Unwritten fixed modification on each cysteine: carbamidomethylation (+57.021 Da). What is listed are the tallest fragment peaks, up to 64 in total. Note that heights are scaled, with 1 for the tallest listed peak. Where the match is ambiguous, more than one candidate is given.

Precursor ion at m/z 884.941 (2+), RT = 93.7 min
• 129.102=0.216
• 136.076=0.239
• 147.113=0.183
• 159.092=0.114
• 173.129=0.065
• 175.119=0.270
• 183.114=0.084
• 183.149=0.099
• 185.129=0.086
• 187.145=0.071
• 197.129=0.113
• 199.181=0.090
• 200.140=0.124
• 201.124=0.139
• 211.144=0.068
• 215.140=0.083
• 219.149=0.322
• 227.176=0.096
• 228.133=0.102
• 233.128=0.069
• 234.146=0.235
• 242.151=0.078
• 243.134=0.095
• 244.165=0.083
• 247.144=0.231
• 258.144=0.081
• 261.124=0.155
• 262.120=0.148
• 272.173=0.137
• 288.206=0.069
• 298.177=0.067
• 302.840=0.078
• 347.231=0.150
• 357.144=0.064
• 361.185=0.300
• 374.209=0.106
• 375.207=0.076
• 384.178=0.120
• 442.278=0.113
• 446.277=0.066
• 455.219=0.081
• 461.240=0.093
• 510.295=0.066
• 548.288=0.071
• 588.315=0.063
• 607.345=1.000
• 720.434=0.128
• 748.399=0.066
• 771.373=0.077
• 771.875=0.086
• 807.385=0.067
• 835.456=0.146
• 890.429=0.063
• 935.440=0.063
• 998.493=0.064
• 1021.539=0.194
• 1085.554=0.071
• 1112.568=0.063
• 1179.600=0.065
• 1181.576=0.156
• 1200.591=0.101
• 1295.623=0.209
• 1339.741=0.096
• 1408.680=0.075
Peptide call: VFNLNCWDIPYLSK
Posterior probability: 99%
Other contenders: n/a
Modified residues: only the fixed ones
Formula: C83H121N19O22S
Monoisotopic mass: 1767.8654 Da
Bonds covered: 12 of 13
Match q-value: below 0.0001
Protein: Sphingomyelin phosphodiesterase 2 (Smpd2, O70572)
Position in protein: 11-24
Species: Mus musculus
Precursor neutral mass: 1767.867 Da
Stretches of unproven order: V1-F2
Fragment ions: 129.10 y1-18, 136.08 imm Y, 147.11 y1, 159.09 imm W, 173.13 LS-28 internal, 183.11 LS-18 internal, 183.15 IP-28 internal, 200.14 NL-28 internal, 201.12 LS internal, 211.14 IP internal, 219.15 a2, 228.13 NL internal, 233.13 PY-28 internal, 234.15 y2, 247.14 b2, 261.12 PY internal, 262.12 FN internal, 347.23 y3, 361.19 b3, 374.21 IPY internal, 375.21 FNL internal, 461.24 PYLS internal, 510.30 y4, 588.32 b5, 607.35 y5, 720.43 y6, 835.46 y7, 1021.54 y8, 1181.58 y9, 1295.62 y10, 1408.68 y11

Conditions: The material is from Mus musculus. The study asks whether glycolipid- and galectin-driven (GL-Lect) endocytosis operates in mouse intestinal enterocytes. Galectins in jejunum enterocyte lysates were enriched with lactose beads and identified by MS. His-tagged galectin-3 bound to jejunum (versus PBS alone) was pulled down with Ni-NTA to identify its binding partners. The proteins underwent trypsin digestion. Tandem mass spectra were obtained by HCD.